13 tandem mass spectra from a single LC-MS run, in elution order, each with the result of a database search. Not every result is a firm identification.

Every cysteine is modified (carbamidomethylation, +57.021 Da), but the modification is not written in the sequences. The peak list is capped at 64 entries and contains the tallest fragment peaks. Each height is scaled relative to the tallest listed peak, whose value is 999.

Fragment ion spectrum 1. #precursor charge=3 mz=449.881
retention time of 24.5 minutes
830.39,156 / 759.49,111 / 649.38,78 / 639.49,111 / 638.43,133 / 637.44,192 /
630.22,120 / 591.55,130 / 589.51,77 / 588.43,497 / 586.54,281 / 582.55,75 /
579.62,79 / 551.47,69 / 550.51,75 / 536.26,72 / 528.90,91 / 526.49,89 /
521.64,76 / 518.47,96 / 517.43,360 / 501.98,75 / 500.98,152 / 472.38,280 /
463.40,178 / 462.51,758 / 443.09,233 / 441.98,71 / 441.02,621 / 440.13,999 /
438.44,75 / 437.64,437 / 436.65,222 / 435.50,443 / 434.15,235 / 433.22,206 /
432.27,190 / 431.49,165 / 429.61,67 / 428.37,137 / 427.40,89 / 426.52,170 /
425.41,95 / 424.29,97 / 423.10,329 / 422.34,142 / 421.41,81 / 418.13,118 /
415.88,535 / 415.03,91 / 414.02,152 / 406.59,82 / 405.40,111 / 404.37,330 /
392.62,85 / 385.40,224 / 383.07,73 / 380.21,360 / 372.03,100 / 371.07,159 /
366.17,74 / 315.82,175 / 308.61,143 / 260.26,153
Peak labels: 404.37: y4, 517.43: y5, 588.43: y6, 630.22: b5, 315.82: b5^2, 759.49: b6, 380.21: b6^2, 830.39: b7, 415.88: b7^2, 472.38: b8^2, 500.98: b9^2, 405.40: y4 isotope, 518.47: y5 isotope, 589.51: y6 isotope
Interpretation: HSEM[+15.9949]EEAIGTVK selected as M+1
Posterior probability: 0.98
Molecular formula: C55H91N15O22S

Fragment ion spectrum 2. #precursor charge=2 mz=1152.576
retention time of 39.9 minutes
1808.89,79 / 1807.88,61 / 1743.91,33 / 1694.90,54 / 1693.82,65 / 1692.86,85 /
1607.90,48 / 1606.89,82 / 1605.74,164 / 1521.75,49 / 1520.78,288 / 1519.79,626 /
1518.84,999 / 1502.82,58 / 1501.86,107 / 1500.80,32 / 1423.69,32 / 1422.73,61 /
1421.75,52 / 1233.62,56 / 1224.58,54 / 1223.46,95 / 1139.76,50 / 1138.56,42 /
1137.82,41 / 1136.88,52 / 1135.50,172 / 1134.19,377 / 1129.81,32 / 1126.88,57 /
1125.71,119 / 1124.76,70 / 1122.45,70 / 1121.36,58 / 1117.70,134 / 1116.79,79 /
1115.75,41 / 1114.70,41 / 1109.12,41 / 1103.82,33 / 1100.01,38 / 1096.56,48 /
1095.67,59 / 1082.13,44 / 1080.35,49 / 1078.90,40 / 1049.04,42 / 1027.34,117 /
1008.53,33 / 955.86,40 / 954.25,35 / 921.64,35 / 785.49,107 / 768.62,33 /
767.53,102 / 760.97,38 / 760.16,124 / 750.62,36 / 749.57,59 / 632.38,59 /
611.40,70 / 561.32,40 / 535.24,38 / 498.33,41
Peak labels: 561.32: y5, 632.38: y6, 921.64: y9, 1008.53: y10, 1223.46: y13, 1421.75: y15, 1518.84: y16, 760.16: y16^2, 1605.74: y17, 1692.86: y18, 1807.88: y19, 611.40: b6, 785.49: b8, 1135.50: y12-NH3, 1500.80: y16-H2O, 1501.86: y16-NH3, 767.53: b8-H2O, 768.62: b8-H2O isotope, 1224.58: y13 isotope, 1502.82: y16-NH3 isotope, 1519.79: y16 isotope, 1606.89: y17 isotope, 1693.82: y18 isotope, 1808.89: y19 isotope
Interpretation: LPVSVDSSPPTAGSSSTTASNVNK selected as M+1
Posterior probability: 0.99
Molecular formula: C95H159N27O39

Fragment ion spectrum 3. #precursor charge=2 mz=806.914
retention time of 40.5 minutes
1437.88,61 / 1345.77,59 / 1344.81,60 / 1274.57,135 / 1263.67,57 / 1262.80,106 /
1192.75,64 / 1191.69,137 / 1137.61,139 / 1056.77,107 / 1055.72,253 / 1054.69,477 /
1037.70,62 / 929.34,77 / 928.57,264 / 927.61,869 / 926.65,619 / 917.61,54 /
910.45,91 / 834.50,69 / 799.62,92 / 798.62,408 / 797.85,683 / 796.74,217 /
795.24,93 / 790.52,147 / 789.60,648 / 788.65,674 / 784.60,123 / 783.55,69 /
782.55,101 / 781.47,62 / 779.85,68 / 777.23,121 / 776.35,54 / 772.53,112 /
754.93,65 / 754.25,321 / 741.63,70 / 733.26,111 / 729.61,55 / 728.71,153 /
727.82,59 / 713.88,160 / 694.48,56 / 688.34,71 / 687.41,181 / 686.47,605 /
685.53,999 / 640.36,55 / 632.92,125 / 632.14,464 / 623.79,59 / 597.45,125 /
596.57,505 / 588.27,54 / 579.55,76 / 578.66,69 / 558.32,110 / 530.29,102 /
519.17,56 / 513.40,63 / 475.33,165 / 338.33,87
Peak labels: 338.33: y2, 475.33: y3, 588.27: y4, 685.53: y5, 926.65: y7, 1054.69: y8, 1191.69: y9, 596.57: y9^2, 1262.80: y10, 632.14: y10^2, 558.32: b4, 927.61: b7, 1137.61: b9, 1274.57: b10, 1437.88: b11, 1037.70: y8-NH3, 781.47: b6-H2O, 782.55: b6-NH3, 910.45: b7-NH3, 530.29: a4, 797.85: prec-H2O^2, 928.57: b7 isotope, 1055.72: y8 isotope, 1192.75: y9 isotope, 1263.67: y10 isotope
Interpretation: WYAHQLQPIHYR selected as M+1
Posterior probability: 0.99
Molecular formula: C77H106N22O17

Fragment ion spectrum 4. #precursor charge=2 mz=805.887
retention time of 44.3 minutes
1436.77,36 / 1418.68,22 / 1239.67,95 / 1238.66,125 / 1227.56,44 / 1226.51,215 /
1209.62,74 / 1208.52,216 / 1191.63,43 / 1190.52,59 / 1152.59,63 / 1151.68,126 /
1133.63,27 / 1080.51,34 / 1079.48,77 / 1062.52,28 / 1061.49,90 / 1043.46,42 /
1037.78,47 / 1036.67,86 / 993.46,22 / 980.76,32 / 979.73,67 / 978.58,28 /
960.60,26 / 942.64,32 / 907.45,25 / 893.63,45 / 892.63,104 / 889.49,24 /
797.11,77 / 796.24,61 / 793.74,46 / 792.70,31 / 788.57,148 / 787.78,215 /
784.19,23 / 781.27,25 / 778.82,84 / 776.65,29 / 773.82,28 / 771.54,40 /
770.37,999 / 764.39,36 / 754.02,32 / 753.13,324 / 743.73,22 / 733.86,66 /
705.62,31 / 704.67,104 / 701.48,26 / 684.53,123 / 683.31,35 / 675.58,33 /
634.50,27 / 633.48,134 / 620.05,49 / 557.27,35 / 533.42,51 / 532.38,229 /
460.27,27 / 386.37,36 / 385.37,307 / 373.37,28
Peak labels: 385.37: y3, 532.38: y4, 633.48: y5, 704.67: y6, 892.63: y8, 979.73: y9, 1036.67: y10, 1151.68: y11, 1238.66: y12, 620.05: y12^2, 684.53: y13^2, 373.37: b4, 460.27: b5, 907.45: b10, 978.58: b11, 1079.48: b12, 1226.51: b13, 1436.77: b15, 1133.63: y11-H2O, 557.27: b6-H2O, 701.48: b8-H2O, 889.49: b10-H2O, 960.60: b11-H2O, 1061.49: b12-H2O, 1208.52: b13-H2O, 1418.68: b15-H2O, 797.11: prec-H2O^2, 386.37: y3 isotope, 533.42: y4 isotope, 634.50: y5 isotope, 705.62: y6 isotope, 893.63: y8 isotope, 980.76: y9 isotope, 1037.78: y10 isotope, 1080.51: b12 isotope, 1152.59: y11 isotope, 1227.56: b13 isotope, 1239.67: y12 isotope
Interpretation: GSVESN[+0.9840]GSSTATFPLR
Posterior probability: 0.98
Molecular formula: C67H107N19O27

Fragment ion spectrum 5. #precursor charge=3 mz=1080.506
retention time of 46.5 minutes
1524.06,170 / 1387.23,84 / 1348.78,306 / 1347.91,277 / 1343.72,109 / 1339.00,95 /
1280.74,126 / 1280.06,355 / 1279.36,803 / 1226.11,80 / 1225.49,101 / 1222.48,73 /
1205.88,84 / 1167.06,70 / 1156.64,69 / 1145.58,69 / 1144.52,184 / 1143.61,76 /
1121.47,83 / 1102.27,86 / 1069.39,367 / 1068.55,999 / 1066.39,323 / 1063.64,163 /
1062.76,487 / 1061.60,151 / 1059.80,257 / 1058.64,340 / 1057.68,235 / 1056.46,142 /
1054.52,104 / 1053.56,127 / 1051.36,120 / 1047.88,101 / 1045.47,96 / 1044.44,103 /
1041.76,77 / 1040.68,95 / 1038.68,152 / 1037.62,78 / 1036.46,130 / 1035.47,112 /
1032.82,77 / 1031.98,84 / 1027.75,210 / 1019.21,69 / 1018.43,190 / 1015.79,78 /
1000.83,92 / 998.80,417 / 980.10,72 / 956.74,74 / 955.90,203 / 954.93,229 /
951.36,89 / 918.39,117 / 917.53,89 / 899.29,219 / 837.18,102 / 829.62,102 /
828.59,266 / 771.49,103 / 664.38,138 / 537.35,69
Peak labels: 537.35: y4, 771.49: y6, 828.59: y7, 1156.64: y10, 1066.39: y18^2, 1102.27: y19^2, 1279.36: y22^2, 1347.91: y23^2, 1035.47: b10, 1205.88: b22^2, 664.38: b7-NH3, 1018.43: b10-NH3 or y27^3, 1057.68: y9 or y18-H2O^2, 829.62: y7 isotope
Interpretation: QGSTAVHPQEATQSSWQEEVTQGPHSFQR selected as M+2
Posterior probability: 0.80

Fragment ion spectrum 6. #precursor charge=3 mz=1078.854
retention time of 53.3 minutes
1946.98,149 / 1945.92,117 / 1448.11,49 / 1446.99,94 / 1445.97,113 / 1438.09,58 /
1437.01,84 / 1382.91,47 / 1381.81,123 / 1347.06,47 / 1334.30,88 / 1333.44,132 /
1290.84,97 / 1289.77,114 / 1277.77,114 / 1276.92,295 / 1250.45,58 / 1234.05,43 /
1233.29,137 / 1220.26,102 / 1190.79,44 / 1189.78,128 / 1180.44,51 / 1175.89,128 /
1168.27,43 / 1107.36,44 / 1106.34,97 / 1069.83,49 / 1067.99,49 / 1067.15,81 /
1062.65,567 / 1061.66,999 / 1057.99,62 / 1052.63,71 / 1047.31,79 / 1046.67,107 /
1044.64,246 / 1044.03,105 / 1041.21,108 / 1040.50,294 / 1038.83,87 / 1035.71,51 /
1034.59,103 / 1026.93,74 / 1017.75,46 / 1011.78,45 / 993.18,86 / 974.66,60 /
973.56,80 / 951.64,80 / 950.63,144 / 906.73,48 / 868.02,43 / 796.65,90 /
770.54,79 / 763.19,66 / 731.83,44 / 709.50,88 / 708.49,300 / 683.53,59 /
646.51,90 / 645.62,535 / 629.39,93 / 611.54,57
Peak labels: 796.65: y7, 1038.83: y10, 1289.77: y13, 645.62: y13^2, 993.18: y20^2, 1057.99: y21^2, 1106.34: y22^2, 1189.78: y23^2, 1233.29: y24^2, 1276.92: y25^2, 1333.44: y26^2, 683.53: b8, 770.54: b9, 1250.45: b13, 1945.92: b20, 1220.26: b26^2, 1381.81: b29^2, 1445.97: b30^2, 1061.66: b22-H2O^2, 1046.67: prec-H3PO4^3, 1290.84: y13 isotope, 1946.98: b20 isotope
Interpretation: GAAAADLLSSS[+79.9663]PESQHGGTQPPGGGQPLLQPTK
Posterior probability: 0.80
Lower-ranked matches: GAAAADLLSS[+79.9663]SPESQHGGTQPPGGGQPLLQPTK, 0.05
The doubt is over which residue is modified.

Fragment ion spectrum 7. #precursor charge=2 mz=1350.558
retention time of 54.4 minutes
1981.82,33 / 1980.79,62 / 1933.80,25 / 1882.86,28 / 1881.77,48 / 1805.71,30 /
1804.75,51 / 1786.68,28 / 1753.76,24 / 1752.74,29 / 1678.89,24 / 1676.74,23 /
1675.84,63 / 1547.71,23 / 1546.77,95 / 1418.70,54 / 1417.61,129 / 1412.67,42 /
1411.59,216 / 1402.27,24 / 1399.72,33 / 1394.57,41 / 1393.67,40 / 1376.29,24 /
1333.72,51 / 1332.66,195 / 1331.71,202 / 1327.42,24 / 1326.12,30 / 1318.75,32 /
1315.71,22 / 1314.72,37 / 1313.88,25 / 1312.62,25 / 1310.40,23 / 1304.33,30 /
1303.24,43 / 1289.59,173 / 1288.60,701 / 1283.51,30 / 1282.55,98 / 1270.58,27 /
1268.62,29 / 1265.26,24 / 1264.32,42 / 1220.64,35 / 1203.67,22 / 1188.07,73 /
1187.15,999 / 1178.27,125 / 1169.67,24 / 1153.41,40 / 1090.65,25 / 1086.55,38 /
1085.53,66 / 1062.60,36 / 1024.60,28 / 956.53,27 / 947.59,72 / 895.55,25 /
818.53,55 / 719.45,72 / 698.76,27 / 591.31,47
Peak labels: 591.31: y4, 719.45: y5, 818.53: y6, 947.59: y7, 1062.60: y8, 1288.60: y10, 1417.61: y11, 1546.77: y12, 1675.84: y13, 1804.75: y14, 1933.80: y15, 1187.15: y19^2, 1268.62: y20^2, 895.55: b7, 1153.41: b9, 1282.55: b10, 1411.59: b11, 1752.74: b14, 1881.77: b15, 1980.79: b16, 1270.58: y10-H2O, 1399.72: y11-H2O, 1786.68: y14-H2O, 1178.27: y19-H2O^2, 1393.67: b11-H2O, 1394.57: b11-NH3, 1283.51: b10 isotope, 1289.59: y10 isotope, 1412.67: b11 isotope, 1418.70: y11 isotope, 1547.71: y12 isotope, 1676.74: y13 isotope, 1753.76: b14 isotope, 1805.71: y14 isotope, 1882.86: b15 isotope, 1981.82: b16 isotope
Interpretation: YYPEVNEEEEEPEDEVQWTER selected as M+1
Posterior probability: 0.90
Molecular formula: C117H163N27O47

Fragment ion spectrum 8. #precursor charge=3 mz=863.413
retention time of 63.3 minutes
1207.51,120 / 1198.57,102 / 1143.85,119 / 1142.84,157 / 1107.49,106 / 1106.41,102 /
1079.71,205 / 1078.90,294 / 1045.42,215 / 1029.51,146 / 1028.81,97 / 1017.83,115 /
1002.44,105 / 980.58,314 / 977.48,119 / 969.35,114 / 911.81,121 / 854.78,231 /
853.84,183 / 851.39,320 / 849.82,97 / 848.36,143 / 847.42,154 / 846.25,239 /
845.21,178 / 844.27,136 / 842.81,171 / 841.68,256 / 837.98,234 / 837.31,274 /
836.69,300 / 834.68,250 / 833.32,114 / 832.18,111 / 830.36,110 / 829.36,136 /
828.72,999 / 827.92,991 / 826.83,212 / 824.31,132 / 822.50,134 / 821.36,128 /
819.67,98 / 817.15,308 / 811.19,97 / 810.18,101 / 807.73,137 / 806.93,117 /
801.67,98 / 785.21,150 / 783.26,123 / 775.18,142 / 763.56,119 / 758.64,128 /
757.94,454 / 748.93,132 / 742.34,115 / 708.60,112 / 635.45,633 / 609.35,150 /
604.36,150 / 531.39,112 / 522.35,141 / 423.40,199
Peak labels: -
Interpretation: no reliable match

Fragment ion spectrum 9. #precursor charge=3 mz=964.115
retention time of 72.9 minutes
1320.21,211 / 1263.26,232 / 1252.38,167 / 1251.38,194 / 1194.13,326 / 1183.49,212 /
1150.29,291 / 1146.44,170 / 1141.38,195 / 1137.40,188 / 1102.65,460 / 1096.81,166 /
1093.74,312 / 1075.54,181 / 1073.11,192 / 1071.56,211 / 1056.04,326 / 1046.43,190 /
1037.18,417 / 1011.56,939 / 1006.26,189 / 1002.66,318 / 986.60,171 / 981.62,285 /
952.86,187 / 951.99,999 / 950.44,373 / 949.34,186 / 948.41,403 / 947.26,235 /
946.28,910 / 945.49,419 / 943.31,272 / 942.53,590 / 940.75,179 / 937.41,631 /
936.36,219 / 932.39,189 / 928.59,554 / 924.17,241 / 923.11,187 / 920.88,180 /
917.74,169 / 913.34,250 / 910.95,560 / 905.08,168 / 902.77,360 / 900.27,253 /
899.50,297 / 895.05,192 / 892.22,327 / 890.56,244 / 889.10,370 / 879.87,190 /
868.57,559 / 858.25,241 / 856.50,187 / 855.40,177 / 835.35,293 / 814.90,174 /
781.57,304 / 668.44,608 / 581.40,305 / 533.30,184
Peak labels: 581.40: y5, 668.44: y6, 781.57: y7, 868.57: y8, 981.62: y9, 899.50: y17^2, 1071.56: y21^2, 1194.13: y24^2, 1011.56: b21^2, 889.10: b19-H2O^2, 1002.66: b21-H2O^2, 1102.65: b23-H2O^2, 1263.26: b26-H2O^2
Interpretation: GNDTDSGTGSTVENSSGDLNLSISSFLSK selected as M+1
Posterior probability: 0.85
Molecular formula: C117H189N33O52

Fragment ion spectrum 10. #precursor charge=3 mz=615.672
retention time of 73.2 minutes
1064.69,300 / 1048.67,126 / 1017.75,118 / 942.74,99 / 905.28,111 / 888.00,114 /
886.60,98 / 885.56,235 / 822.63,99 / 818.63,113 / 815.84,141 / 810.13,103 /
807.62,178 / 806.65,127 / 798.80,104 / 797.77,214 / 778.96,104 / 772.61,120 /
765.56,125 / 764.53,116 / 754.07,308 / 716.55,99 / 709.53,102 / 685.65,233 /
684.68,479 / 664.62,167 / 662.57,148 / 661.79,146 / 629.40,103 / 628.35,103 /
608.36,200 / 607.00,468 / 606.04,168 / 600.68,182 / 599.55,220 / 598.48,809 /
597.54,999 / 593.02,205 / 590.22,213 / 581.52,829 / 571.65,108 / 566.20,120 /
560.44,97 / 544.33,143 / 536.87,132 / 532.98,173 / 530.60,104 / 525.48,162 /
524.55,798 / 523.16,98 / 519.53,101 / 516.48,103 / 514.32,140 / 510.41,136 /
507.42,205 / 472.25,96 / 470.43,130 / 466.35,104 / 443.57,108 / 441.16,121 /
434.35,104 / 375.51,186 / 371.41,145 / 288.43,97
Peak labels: 288.43: y2, 597.54: y5, 684.68: y6, 797.77: y7, 628.35: b6, 885.56: b8, 443.57: b8^2, 1048.67: b9, 524.55: b9^2, 581.52: b10^2, 685.65: y6 isotope, 798.80: y7 isotope, 886.60: b8 isotope
Interpretation: RVEN[+0.9840]GAWAYLSPLVLR
Posterior probability: 0.60

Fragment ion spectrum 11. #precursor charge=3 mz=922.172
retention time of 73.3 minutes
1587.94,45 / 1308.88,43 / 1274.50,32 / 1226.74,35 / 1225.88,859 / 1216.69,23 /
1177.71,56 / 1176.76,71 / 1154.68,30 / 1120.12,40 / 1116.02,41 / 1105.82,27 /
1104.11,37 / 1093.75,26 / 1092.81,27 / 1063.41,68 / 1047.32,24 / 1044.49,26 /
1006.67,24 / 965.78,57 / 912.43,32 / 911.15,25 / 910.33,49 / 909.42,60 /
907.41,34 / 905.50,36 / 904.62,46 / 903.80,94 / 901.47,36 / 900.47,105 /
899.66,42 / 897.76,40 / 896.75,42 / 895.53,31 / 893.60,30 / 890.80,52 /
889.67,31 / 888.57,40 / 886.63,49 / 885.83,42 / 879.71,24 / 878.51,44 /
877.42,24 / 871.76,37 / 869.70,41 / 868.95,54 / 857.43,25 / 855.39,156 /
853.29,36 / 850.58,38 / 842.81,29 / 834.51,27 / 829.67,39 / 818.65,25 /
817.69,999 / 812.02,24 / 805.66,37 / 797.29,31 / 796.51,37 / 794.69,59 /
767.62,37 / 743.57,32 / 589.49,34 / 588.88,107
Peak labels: 965.78: y9, 1176.76: y12, 588.88: y12^2, 1063.41: y20^2, 1225.88: y23^2, 817.69: y23^3, 855.39: y24^3, 1587.94: b14, 794.69: b14^2, 871.76: b16^2, 1154.68: b22^2, 1177.71: y12 isotope
Interpretation: SLIPDLPLHPM[+15.9949]DELPGGPTPITPVIK selected as M+1
Posterior probability: 0.98
Molecular formula: C127H207N29O37S

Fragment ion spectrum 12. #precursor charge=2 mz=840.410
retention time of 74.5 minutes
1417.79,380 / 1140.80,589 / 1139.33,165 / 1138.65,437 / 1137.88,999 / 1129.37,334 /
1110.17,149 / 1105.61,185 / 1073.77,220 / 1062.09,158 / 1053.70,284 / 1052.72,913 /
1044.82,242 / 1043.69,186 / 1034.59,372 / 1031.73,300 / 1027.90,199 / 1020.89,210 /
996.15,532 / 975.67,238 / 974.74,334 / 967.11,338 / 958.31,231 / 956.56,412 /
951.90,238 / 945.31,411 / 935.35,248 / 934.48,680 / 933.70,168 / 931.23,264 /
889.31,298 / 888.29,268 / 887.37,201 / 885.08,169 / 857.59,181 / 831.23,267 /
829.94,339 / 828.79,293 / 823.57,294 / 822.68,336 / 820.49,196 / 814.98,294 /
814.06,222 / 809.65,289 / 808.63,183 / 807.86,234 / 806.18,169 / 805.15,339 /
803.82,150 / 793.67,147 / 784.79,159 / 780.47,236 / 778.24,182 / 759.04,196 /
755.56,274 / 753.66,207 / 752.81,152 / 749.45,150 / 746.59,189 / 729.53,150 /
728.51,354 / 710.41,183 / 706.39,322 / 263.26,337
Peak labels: 263.26: y2, 706.39: y5, 934.48: y7, 746.59: b7, 1417.79: b12, 857.59: b8-H2O, 956.56: b9-H2O, 935.35: y7 isotope
Interpretation: TITETTVEVQWEPF
Posterior probability: 0.40

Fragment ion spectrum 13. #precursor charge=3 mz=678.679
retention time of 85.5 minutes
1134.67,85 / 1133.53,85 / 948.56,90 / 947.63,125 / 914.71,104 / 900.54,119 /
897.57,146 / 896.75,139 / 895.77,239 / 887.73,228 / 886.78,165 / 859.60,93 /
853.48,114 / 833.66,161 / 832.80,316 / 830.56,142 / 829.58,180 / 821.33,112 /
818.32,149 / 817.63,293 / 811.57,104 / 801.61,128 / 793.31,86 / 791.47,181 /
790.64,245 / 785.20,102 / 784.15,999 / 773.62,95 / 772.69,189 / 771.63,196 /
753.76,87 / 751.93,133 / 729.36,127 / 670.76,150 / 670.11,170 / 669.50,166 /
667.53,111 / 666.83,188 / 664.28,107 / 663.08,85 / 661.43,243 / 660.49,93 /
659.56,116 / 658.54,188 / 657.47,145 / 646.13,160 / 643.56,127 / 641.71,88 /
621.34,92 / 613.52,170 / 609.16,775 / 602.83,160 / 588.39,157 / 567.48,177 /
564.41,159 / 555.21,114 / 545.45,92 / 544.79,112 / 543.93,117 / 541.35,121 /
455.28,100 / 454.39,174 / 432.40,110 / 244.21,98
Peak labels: 244.21: y2, 454.39: y4, 541.35: y5, 669.50: y6, 829.58: y7, 900.54: y8, 543.93: y9^2, 817.63: y14^2, 729.36: b7, 947.63: b9, 1133.53: b10, 567.48: b10^2, 602.83: b11^2, 790.64: b14^2, 895.77: b16^2, 948.56: b9 isotope
Interpretation: QSLAESLFAWACQSPLPK selected as M+1
Posterior probability: 0.90
Molecular formula: C92H141N23O27S

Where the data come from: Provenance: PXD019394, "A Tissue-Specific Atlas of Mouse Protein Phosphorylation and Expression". The analysed material came from Mus musculus. Sample conditions: run type: fraction series; material: brain; extract: whole proteome, in-gel tryptic digest; fraction: 3. Digestion: trypsin. Instrument used: LTQ Orbitrap. Fragmentation used: CID. Fragment m/z values are accurate only to about 0.5.